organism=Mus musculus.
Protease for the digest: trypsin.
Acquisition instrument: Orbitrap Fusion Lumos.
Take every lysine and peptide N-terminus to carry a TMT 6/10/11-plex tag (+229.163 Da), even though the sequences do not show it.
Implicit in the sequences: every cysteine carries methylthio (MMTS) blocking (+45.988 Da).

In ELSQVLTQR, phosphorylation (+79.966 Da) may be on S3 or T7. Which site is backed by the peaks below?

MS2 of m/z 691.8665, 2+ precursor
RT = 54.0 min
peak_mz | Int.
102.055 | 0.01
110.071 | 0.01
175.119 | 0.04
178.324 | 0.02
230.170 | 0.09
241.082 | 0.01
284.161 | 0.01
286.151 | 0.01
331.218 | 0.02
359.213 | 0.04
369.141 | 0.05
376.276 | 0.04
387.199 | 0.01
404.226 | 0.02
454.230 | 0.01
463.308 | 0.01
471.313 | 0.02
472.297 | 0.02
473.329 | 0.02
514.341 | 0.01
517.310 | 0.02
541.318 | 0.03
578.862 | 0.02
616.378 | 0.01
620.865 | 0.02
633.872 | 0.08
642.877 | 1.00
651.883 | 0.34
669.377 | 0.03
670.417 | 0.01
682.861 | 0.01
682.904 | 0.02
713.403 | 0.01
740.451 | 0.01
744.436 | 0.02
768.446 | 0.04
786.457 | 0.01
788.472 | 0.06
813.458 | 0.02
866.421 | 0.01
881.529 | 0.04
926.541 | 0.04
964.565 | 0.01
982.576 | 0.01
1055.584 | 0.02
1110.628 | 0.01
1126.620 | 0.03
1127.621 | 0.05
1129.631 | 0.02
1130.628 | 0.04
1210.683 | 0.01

The modified site is S3, giving ELS[+79.9663]QVLTQR. A modification at S3 accounts for y3+ at 404.226, y4+ at 517.310 and y6+ at 744.436, whereas one at T7 does not.

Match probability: 99%
Fragment assignments:
- 102.055: imm(E)
- 175.119: y1+
- 230.170: intact tag
- 286.151: y2-NH3+
- 331.218: a1+
- 359.213: b1+
- 387.199: y3-NH3+
- 404.226: y3+
- 472.297: b2+
- 517.310: y4+
- 541.318: b3-H3PO4+
- 616.378: y5+
- 642.877: p-H3PO4++
- 669.377: b4-H3PO4+
- 682.861: p-H2O++
- 744.436: y6+
- 768.446: b5-H3PO4+
- 813.458: y7-H3PO4+
- 866.421: b5+
- 881.529: b6-H3PO4+
- 926.541: y8-H3PO4+
- 982.576: b7-H3PO4+
- 1110.628: b8-H3PO4+